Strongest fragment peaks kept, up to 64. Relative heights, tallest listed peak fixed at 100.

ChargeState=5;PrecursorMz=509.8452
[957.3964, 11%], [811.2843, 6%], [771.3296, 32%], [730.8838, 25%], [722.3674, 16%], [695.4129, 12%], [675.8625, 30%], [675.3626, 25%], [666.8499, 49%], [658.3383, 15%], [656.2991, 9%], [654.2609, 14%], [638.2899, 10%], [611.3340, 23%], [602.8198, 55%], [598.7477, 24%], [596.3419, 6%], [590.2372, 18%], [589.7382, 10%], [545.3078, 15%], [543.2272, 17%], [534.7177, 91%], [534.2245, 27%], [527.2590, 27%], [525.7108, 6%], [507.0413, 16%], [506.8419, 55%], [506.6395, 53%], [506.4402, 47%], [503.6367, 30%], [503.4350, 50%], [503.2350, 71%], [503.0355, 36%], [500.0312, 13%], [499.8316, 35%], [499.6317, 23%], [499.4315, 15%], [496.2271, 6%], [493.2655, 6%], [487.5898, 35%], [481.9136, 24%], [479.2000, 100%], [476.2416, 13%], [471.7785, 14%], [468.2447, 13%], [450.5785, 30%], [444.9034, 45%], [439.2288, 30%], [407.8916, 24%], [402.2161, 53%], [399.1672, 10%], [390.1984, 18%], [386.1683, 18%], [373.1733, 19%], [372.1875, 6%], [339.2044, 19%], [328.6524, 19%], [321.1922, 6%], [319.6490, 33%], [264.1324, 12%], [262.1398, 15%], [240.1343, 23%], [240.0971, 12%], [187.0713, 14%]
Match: [-17.0265]-QKVEKVKHEDQQQGEDEHQDK
Match confidence: firm, 99%
Other contenders: none in contention
Elemental formula: C105H165N33O41
Monoisotopic mass: 2544.1841 Da
Cleavages seen: 15 of 20
Observed mass: 2544.190 Da
Stretches of unproven order: Q1-K2, K7-E9, G14-E15, D20-K21
Identified fragments: 479.2000: y(8)++ | 534.7177: y(9)-NH3++ | 506.8419: prec-NH3^5 13C2 | 602.8198: b(10)++ | 402.2161: b(10)+++ | 506.6395: prec-NH3^5 13C | 666.8499: b(11)++ | 506.4402: prec-NH3^5 | 444.9034: b(11)+++ | 487.5898: b(12)+++ | 319.6490: y(5)-H2O++ | 771.3296: y(6)+ | 534.2245: y(9)-H2O++ | 527.2590: y(4)+ | 730.8838: b(12)++ | 598.7477: y(10)-NH3++ | 240.1343: b(2)+ | 339.2044: b(3)+ | 328.6524: y(5)++ | 373.1733: y(3)-NH3+ | 386.1683: y(6)++ | 390.1984: y(3)+ | 543.2272: y(9)++ | 507.0413: prec-NH3^5 13C3 | 722.3674: b(12)-NH3++ | 545.3078: b(9)++ | 262.1398: y(2)+ | 658.3383: b(11)-NH3++ | 187.0713: internal GE | 471.7785: b(8)-H2O++ | 468.2447: b(4)+ | 264.1324: y(4)++ | 695.4129: b(6)+ | 957.3964: y(8)+ | 638.2899: y(5)-H2O+ | 656.2991: y(5)+ | 596.3419: b(5)+ | 321.1922: b(3)-H2O+ | 372.1875: y(3)-H2O+

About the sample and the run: In terms of species, the sample is from Homo sapiens. Breast milk peptide extracts analysed by HPLC-high resolution MS/MS on a Q Exactive instrument; peptides matched to bovine milk proteins. Enzyme: trypsin. Fragmentation | HCD.